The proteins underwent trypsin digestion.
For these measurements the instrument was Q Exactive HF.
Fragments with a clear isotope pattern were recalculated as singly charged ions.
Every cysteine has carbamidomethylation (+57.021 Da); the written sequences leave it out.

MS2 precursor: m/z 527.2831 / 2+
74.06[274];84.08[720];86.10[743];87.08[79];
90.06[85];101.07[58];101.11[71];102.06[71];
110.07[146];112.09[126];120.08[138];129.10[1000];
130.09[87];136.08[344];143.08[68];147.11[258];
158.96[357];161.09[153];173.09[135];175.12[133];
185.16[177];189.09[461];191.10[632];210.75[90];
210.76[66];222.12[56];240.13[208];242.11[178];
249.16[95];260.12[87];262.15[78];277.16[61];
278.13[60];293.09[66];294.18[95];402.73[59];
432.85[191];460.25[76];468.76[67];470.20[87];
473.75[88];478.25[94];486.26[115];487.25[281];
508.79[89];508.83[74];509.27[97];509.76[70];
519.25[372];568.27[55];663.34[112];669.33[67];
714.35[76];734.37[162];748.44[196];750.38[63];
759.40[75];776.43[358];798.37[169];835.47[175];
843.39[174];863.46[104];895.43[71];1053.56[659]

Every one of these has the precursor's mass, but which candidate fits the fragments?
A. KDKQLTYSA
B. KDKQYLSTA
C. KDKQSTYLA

KDKQYLSTA (B).

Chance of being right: 0.99
Labelled peaks: 86.10: imm(L/I) | 84.08: imm(K-NH3) | 1053.56: precursor | 191.10: y2 | 776.43: b6 | 136.08: imm(Y) | 74.06: imm(T) | 748.44: a6 | 835.47: a7 | 173.09: y2-H2O | 663.34: b5 | 863.46: b7 | 473.75: b8-H2O++ | 260.12: y3-H2O | 90.06: y1 | 759.40: b6-NH3 | 101.11: a1 | 278.13: y3 | 101.07: imm(Q)